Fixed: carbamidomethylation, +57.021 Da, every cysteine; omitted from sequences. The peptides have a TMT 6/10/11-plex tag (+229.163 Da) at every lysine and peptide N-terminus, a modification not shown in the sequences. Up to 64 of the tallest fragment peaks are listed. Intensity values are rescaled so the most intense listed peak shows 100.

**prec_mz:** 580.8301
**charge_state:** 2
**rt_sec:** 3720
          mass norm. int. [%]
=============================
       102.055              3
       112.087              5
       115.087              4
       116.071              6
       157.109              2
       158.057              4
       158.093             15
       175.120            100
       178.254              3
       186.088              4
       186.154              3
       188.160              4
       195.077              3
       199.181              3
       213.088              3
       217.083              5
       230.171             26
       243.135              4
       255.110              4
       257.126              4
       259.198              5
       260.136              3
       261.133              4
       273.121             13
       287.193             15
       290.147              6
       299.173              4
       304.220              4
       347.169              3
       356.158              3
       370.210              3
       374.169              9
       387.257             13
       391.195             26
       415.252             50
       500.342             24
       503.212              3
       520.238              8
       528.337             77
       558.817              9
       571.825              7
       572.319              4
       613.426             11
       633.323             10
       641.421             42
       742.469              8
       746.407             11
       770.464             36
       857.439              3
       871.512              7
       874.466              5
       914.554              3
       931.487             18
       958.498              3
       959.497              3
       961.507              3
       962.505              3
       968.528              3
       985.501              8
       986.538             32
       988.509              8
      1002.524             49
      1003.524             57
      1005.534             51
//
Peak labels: 175.120 = y1 +R, 290.147 = y2 +D, 391.195 = y3 +T, 520.238 = y4 +E, 633.323 = y5 +I, 746.407 = y6 +L, 874.466 = y7 +Q, 287.193 = b1 +G, 415.252 = b2 +Q, 528.337 = b3 +L, 641.421 = b4 +I, 770.464 = b5 +E, 871.512 = b6 +T, 986.538 = b7 +D, 157.109 = y1-H2O, 158.093 = y1-NH3, 273.121 = y2-NH3, 374.169 = y3-NH3, 503.212 = y4-NH3, 857.439 = y7-NH3, 968.528 = b7-H2O, 259.198 = a1, 387.257 = a2, 500.342 = a3, 613.426 = a4, 742.469 = a5, 571.825 = prec-H2O^2+, 572.319 = prec-NH3^2+, 217.083 = TD internal, 243.135 = IE internal, 102.055 = Imm-E, 112.087 = Imm-R-NH3, 230.171 = whole tag
Top candidate: GQLIETDR
Conf.: 99%
Modified residues: only the fixed ones
Elemental formula: C46[13C]4H86N13[15N]O17
Theoretical neutral mass: 1159.6400 Da
Precursor error: +4.9 ppm
Backbone bonds with an ion: 7 of 7
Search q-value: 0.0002
From protein: AAA ATPase central domain protein (Dhaf_3309, B8G2H7)
Precursor neutral mass: 1159.646 Da

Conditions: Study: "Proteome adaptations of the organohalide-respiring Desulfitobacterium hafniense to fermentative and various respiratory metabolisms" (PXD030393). The analysed material came from Desulfitobacterium hafniense DCB-2. Sample details: strain: DCB-2; material: cells; extract: OFF-Gel peptide fraction; fraction: 02. Proteins were digested with trypsin. MS/MS on Orbitrap Fusion Lumos, fragmentation by HCD.